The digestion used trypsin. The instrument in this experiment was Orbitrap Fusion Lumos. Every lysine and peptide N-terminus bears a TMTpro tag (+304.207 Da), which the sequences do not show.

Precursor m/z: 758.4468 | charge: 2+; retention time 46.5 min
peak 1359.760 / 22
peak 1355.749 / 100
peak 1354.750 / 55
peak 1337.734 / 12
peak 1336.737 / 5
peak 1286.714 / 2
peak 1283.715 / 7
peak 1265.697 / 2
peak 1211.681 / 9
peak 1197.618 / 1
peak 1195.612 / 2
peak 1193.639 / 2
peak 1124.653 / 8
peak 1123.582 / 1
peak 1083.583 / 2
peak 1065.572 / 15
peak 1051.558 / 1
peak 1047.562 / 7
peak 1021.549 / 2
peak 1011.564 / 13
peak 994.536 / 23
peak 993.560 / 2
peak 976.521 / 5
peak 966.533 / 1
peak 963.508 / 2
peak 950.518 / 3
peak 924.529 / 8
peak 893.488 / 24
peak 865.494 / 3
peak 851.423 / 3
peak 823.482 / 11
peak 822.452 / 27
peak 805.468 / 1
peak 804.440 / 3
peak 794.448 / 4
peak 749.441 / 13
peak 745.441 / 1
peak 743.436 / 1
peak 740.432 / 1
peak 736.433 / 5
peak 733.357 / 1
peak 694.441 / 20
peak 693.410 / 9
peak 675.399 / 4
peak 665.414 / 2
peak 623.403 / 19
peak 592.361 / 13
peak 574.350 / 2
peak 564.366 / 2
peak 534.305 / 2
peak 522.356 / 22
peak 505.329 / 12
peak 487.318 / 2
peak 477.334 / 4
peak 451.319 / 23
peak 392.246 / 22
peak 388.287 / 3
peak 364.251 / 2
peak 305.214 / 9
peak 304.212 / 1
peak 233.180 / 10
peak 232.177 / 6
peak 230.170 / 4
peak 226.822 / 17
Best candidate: SLSTEATAK (very high, 99%)
Modified residues: only the fixed ones
Mass error: -0.7 ppm
Share of listed intensity explained: 53%
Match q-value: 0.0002
Observed mass: 1514.879 Da
Residues the ladder does not order: none
Fragment assignments: {"intact tag": 305.214, "a1": 364.251, "b1": 392.246, "y1": 451.319, "a2": 477.334, "b2-H2O": 487.318, "b2": 505.329, "y2": 522.356, "a3": 564.366, "b3-H2O": 574.350, "b3": 592.361, "y3": 623.403, "a4": 665.414, "b4-H2O": 675.399, "b4": 693.410, "y4": 694.441, "parent-H2O(2+)": 749.441, "b5-H2O": 804.440, "y5-H2O": 805.468, "b5": 822.452, "y5": 823.482, "a6": 865.494, "b6": 893.488, "y6": 924.529, "b7-H2O": 976.521, "y7-H2O": 993.560, "b7": 994.536, "y7": 1011.564, "b8-H2O": 1047.562, "b8": 1065.572, "y8": 1124.653}